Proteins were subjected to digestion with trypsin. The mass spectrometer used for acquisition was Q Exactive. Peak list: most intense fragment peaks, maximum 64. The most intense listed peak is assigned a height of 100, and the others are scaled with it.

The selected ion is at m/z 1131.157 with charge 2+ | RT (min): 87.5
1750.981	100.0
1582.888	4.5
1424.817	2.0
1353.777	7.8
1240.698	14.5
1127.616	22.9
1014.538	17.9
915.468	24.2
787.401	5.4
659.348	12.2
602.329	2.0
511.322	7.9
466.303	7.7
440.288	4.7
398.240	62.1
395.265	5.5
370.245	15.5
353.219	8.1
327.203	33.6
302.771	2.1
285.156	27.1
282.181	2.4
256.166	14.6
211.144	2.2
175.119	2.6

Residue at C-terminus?
R (arginine).

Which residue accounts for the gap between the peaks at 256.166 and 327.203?
gap=71.037; residue=alanine (A); residue mass=71.037

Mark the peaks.
  175.12 y(1)
  211.14 int LP
  256.17 b(3)
  282.18 int ALP
  327.20 b(4)
  353.22 int AALP
  370.25 a(5)
  398.24 b(5)
  511.32 b(6)
  602.33 y(6)
  659.35 y(7)
  787.40 y(8)
  915.47 y(9)
  1014.54 y(10)
  1127.62 y(11)
  1240.70 y(12)
  1353.78 y(13)
  1424.82 y(14)
  1582.89 y(16)
  1750.98 y(18)

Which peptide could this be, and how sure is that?
AAIAALPAGTALLLVQQGPTTGAR - 99%